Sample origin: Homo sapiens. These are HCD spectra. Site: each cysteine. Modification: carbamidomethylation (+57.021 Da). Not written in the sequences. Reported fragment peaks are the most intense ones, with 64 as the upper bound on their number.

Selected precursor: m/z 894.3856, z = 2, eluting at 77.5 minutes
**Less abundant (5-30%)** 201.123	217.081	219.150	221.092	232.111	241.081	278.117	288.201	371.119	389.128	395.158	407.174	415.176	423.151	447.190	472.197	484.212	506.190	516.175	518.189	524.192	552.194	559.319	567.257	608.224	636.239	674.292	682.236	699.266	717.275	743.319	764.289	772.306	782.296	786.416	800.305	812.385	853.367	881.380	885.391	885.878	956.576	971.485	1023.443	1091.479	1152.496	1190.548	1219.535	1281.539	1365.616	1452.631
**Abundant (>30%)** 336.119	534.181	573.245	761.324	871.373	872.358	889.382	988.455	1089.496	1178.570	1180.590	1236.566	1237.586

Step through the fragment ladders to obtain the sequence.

Taking the precursor at m/z 894.3856 with its charge of 2+, we get a neutral mass of 1786.757 Da.

The y ladder begins at 19.018 (water plus a proton) and is read from the C-terminus:
y2 278.117: +259.099 = a gap, perhaps C(+57.02) + V, or M + Q
y3 415.176: +137.059 = H
y4 472.197: +57.021 = G
y5 573.245: +101.048 = T
y6 674.292: +101.047 = T
y7 761.324: +87.032 = S
y8 889.382: +128.058 = Q
y9 988.455: +99.073 = V
y10 1089.496: +101.041 = T
y11 1236.566: +147.070 = F
y12 1365.616: +129.050 = E
y13 1452.631: +87.015 = S
Step from the final y ion to the whole peptide (MH+): 335.13 = a gap, not read here

b series, read from the N-terminus, starting from a proton (1.007):
b2 221.092: +220.085 = a gap, perhaps G + Y
b3 336.119: +115.027 = D
b4 423.151: +87.032 = S
b5 552.194: +129.043 = E
b6 699.266: +147.072 = F
b7 800.305: +101.039 = T

The steps fix <gap 220.085>DSEFTVQSTTGH<gap 259.099>, where a mass stands for residues that they leave open.

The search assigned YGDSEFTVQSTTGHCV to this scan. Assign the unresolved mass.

Gap 220.085 -> YG (220.085)
Gap 259.099 -> C[Carbamidomethyl]V (259.099)
Whole peptide: calculated 1786.747 Da, measured 1786.757.

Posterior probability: 99%
Annotation: 278.117 (y2); 415.176 (y3); 472.197 (y4); 573.245 (y5); 674.292 (y6); 761.324 (y7); 889.382 (y8); 988.455 (y9); 1089.496 (y10); 1236.566 (y11); 1365.616 (y12); 1452.631 (y13); 221.092 (b2); 336.119 (b3); 423.151 (b4); 552.194 (b5); 699.266 (b6); 800.305 (b7); 743.319 (y7-H2O); 871.373 (y8-H2O); 872.358 (y8-NH3); 1219.535 (y11-NH3); 534.181 (b5-H2O); 782.296 (b7-H2O); 395.158 (a4); 201.123 (TV internal); 217.081 (SE internal); 389.128 (GDSE internal)